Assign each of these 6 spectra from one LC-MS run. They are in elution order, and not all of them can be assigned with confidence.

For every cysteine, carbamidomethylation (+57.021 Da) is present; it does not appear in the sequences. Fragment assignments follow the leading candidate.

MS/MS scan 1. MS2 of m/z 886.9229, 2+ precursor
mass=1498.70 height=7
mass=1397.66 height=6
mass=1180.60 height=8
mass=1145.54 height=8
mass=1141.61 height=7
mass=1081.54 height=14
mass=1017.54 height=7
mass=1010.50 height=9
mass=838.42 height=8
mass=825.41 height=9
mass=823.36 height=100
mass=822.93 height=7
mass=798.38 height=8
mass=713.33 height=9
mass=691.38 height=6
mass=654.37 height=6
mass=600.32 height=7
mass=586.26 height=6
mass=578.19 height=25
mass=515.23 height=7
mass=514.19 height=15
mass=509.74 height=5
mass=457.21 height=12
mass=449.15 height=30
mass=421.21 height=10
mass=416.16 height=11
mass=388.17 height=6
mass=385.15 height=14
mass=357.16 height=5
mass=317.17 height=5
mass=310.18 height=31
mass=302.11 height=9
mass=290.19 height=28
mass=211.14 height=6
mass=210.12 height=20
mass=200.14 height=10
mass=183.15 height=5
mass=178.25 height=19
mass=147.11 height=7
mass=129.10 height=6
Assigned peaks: y1 at 147.11 | y2 at 310.18 | y3 at 457.21 | y10 at 1145.54 | b2 at 211.14 | y1-H2O at 129.10 | y6-CH4SO at 691.38 | y7-CH4SO at 838.42 | y9-CH4SO at 1010.50 | y10-CH4SO at 1081.54 | y11-CH4SO at 1180.60 | y13-CH4SO at 1397.66 | y14-CH4SO at 1498.70 | a2 at 183.15
Peptide call: LPTGCVATAM[Oxidation]AQVM[Oxidation]YK
Est. probability: 90%
Other candidates: none in contention
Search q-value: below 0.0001

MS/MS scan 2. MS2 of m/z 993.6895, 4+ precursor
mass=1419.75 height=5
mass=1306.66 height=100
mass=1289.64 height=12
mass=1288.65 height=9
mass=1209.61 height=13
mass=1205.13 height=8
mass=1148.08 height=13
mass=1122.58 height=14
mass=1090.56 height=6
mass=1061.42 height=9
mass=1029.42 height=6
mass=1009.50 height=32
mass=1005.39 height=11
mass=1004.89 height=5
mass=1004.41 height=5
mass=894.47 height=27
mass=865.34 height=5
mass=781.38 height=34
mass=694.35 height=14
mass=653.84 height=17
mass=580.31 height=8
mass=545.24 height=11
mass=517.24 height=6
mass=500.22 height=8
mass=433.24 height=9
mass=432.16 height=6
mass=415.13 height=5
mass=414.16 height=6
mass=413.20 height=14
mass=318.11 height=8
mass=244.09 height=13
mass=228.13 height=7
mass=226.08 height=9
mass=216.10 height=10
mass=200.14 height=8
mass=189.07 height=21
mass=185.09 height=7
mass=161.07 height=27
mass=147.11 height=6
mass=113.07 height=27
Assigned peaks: y1 at 147.11 | y4 at 433.24 | y5 at 580.31 | y6 at 694.35 | y7 at 781.38 | y8 at 894.47 | y9 at 1009.50 | y10 at 1122.58 | y11 at 1209.61 | y12 at 1306.66 | y12(2+) at 653.84 | y13 at 1419.75 | b2 at 189.07 | b3 at 318.11 | b4 at 432.16 | b5 at 545.24 | y2-H2O at 200.14 | y12-H2O at 1288.65 | y12-NH3 at 1289.64 | b4-NH3 at 415.13 | a2 at 161.07 | a5 at 517.24 | PS internal at 185.09 | NT internal at 216.10 | EN-H2O internal at 226.08 | NL internal at 228.13 | EN internal at 244.09 | PSID internal at 413.20
Peptide call: GMENLNTSEVTNM[Oxidation]SHM[Oxidation]FNHCDALPSIDLSNFNTAK
Est. probability: 90%
Other candidates: none in contention
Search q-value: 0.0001

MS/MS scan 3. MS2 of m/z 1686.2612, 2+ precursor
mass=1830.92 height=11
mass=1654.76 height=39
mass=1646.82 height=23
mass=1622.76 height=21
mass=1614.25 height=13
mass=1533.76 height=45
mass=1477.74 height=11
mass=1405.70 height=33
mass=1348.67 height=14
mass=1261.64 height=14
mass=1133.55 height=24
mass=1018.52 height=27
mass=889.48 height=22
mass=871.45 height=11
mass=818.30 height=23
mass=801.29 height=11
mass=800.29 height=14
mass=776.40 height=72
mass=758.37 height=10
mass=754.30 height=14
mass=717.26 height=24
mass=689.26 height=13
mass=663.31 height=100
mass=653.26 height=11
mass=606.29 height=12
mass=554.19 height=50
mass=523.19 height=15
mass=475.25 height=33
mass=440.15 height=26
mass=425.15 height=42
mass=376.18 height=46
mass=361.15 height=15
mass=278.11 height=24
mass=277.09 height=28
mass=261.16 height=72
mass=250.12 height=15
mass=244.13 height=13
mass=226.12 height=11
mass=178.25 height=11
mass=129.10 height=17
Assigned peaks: y2 at 261.16 | y3 at 376.18 | y4 at 475.25 | y5 at 606.29 | y6 at 663.31 | y7 at 776.40 | y8 at 889.48 | y9 at 1018.52 | y10 at 1133.55 | y11 at 1261.64 | y12 at 1348.67 | y13 at 1405.70 | y15 at 1533.76 | b2 at 278.11 | b3 at 425.15 | b4 at 554.19 | b5 at 717.26 | b6 at 818.30 | y1-H2O at 129.10 | y2-NH3 at 244.13 | y18-CH4SO at 1830.92 | b3-CH4SO at 361.15 | b5-CH4SO at 653.26 | b6-CH4SO at 754.30 | b6-H2O at 800.29 | a2 at 250.12 | a5 at 689.26 | M[Oxidation]E internal at 277.09 | YM[Oxidation]E internal at 440.15
Peptide call: NYM[Oxidation]EYTWDGSTLTM[Oxidation]LGAGSKDEILGMVDNK
Est. probability: 99%
Other candidates: none in contention
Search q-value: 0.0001

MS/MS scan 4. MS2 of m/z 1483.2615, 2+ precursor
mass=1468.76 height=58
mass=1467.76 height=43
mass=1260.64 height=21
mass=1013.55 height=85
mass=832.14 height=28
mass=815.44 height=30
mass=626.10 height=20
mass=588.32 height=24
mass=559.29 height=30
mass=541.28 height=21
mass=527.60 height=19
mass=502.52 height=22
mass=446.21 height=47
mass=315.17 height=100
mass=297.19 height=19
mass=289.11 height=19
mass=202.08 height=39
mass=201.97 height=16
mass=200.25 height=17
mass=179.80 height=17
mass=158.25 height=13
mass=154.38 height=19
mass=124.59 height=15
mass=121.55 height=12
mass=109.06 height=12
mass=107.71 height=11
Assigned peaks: y4 at 588.32 | y6 at 815.44 | y8 at 1013.55 | y12 at 1467.76 | b2 at 202.08 | b3 at 315.17 | b4 at 446.21 | b5 at 559.29 | b5-H2O at 541.28 | y12 isotope at 1468.76
Peptide call: SNLMLQGVIDNANKPIEDPTVQFFFK
Est. probability: 90%
Other candidates: none in contention
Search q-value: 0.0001

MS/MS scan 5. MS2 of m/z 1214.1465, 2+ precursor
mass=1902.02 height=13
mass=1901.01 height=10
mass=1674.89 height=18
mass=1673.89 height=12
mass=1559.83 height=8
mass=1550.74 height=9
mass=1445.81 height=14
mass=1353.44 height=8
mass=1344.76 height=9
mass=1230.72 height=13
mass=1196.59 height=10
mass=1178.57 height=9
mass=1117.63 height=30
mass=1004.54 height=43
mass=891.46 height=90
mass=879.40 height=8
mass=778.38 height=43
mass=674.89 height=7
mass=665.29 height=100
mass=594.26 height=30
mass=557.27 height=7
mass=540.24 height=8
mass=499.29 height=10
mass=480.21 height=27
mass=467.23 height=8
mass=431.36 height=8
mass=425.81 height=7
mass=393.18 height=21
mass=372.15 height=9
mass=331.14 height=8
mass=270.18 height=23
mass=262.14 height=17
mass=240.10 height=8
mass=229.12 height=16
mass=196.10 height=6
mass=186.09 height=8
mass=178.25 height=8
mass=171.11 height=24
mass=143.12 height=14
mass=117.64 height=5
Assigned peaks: y2 at 262.14 | y3 at 393.18 | y4 at 480.21 | y5 at 594.26 | y6 at 665.29 | y7 at 778.38 | y8 at 891.46 | y9 at 1004.54 | y10 at 1117.63 | y11 at 1230.72 | y12 at 1344.76 | y13 at 1445.81 | y14 at 1559.83 | y15 at 1673.89 | y18 at 1901.01 | b2 at 171.11 | b3 at 270.18 | a2 at 143.12 | QG internal at 186.09 | VE internal at 229.12 | EQGG internal at 372.15 | y15 isotope at 1674.89 | y18 isotope at 1902.02
Peptide call: GIVEQGGLNNTNLLILIANSMDK
Est. probability: 99%
Other candidates: none in contention
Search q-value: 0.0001

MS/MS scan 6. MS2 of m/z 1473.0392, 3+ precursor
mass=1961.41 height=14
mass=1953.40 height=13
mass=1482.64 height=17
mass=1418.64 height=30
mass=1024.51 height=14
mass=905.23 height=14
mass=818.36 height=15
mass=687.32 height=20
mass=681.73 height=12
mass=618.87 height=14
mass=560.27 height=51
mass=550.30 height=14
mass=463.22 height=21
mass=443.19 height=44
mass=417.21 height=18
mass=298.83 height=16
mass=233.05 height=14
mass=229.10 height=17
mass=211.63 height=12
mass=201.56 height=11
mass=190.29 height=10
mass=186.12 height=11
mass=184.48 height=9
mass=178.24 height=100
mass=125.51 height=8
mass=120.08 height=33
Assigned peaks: y13 at 1482.64 | b4 at 463.22 | b5 at 560.27 | y13-CH4SO at 1418.64 | PMVD internal at 443.19 | PMVDML internal at 687.32 | imm F at 120.08
Peptide call: VDFTPMVDMLMLLITFFMLCTSLSKPSTM[Oxidation]ELTM[Oxidation]PSNDK
Est. probability: 40%
Other candidates: none in contention

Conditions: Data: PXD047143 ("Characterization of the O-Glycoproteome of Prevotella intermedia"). The biological source of the sample is Prevotella intermedia ATCC 25611 = DSM 20706. Experimental condition: strain: ATCC 25611. Enzyme used for proteolysis: trypsin. The mass spectrometer was Orbitrap Fusion Lumos.